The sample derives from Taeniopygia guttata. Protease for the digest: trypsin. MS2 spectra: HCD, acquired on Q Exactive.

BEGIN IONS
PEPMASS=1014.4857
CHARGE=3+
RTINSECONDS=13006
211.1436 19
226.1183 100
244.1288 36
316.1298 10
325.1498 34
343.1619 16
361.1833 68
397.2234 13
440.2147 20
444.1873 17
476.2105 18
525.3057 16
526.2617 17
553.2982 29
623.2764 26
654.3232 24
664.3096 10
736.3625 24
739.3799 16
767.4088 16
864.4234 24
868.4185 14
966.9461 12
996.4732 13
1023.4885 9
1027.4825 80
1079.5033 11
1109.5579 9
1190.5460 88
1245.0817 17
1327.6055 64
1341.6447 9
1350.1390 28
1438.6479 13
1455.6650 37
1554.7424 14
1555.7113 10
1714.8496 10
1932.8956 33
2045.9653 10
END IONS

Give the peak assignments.
211.1436 = int PI; 244.1288 = int DK; 316.1298 = int WE; 325.1498 = b3-H2O; 343.1619 = b3; 361.1833 = y3; 397.2234 = int PIW; 440.2147 = b4; 444.1873 = int WEQ; 476.2105 = y4; 525.3057 = a5; 553.2982 = b5; 623.2764 = y5; 654.3232 = int PIWEQ; 664.3096 = y10 2+; 736.3625 = y6; 739.3799 = b6; 767.4088 = int PIWEQI; 864.4234 = y7; 868.4185 = b7; 966.9461 = y16 2+; 996.4732 = b8; 1023.4885 = y17 2+; 1027.4825 = y8; 1109.5579 = b9; 1190.5460 = y9; 1245.0817 = y20 2+; 1327.6055 = y10; 1341.6447 = y22-NH3 2+; 1350.1390 = y22 2+; 1438.6479 = y11-NH3; 1455.6650 = y11; 1554.7424 = y12; 1714.8496 = b15; 1932.8956 = y16; 2045.9653 = y17

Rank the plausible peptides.
1. (+42.01)-GDKPIWEQIGSSFVQHYYQLFDADR - very high, 99%

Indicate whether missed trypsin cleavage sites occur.
None were missed.

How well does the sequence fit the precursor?
The m/z should be 1014.4858 in theory, so the error is -0.1 ppm.